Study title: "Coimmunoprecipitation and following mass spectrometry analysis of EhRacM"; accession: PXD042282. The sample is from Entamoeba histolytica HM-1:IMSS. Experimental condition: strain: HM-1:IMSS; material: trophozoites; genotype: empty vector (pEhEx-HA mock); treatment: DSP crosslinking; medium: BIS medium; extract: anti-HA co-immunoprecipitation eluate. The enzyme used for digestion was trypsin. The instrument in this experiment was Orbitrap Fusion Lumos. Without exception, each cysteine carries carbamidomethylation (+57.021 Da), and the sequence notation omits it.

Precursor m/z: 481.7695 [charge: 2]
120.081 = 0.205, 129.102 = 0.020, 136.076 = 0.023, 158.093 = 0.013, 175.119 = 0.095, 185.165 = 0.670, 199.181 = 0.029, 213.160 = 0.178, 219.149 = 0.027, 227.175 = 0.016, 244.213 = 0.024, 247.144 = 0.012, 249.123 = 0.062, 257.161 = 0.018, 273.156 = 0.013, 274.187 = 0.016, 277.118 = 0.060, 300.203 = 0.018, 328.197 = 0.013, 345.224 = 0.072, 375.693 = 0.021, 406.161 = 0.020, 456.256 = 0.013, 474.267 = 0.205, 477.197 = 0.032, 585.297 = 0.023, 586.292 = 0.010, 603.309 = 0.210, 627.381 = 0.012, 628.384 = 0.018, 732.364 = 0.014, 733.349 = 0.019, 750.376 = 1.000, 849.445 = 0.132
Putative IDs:
1. LVFEEAVR, probability 99%
Mods: none | Elemental formula: C44H71N11O13 | Calculated monoisotopic mass: 961.5233 Da | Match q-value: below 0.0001 | Species: Entamoeba histolytica | Observed mass: 961.524 Da
Fragment assignments: 120.081 = imm. F, 158.093 = y1-NH3, 175.119 = y1, 185.165 = a2, 213.160 = b2, 219.149 = int(VF-CO), 247.144 = int(VF), 249.123 = int(FE-CO), 257.161 = y2-NH3, 274.187 = y2, 277.118 = int(FE), 328.197 = y3-NH3, 345.224 = y3, 375.693 = y6^2, 406.161 = int(FEE), 456.256 = y4-H2O, 474.267 = y4, 477.197 = int(FEEA), 585.297 = y5-H2O, 603.309 = y5, 732.364 = y6-H2O, 733.349 = y6-NH3, 750.376 = y6, 849.445 = y7